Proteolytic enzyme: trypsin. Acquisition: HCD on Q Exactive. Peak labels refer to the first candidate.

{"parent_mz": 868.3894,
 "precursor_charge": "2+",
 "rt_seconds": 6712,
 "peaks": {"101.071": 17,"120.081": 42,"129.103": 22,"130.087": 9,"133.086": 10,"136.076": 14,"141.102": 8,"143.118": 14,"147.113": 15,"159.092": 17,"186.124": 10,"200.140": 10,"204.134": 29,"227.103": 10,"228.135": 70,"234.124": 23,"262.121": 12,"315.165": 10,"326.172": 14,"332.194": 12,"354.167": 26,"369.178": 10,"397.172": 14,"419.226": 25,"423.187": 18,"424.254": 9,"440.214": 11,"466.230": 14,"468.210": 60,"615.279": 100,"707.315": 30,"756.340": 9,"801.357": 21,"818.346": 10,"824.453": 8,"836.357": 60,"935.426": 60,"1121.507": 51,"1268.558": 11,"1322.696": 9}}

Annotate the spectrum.
y1 = 147.113, y2 = 204.134, y3 = 332.194, y4 = 419.226, y6 = 707.315, y7 = 836.357, y8 = 935.426, y9 = 1121.507, b3 = 354.167, b4 = 468.210, b5 = 615.279, b6 = 801.357, y1-H2O = 129.103, y1-NH3 = 130.087, y2-H2O = 186.124, y3-NH3 = 315.165, y7-H2O = 818.346, a3 = 326.172, a4 = 440.214, IN-CO internal = 200.140, IN internal = 228.135, NF-CO internal = 234.124, NF internal = 262.121, immonium Q = 101.071, immonium F = 120.081, immonium W = 159.092

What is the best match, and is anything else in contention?
(pyro)-QEINFWVEC(cam)QSQGK (confidence 99%)

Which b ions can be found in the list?
b3, b4, b5 and b6.

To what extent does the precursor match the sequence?
That is an error of -1.7 ppm, since the calculated m/z is 868.3909.

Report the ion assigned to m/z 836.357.
The signal at m/z 836.357 corresponds to y7, namely the last 7 residues (ECQSQGK), charge 1+.

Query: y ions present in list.
y1, y2, y3, y4, y6, y7, y8 and y9.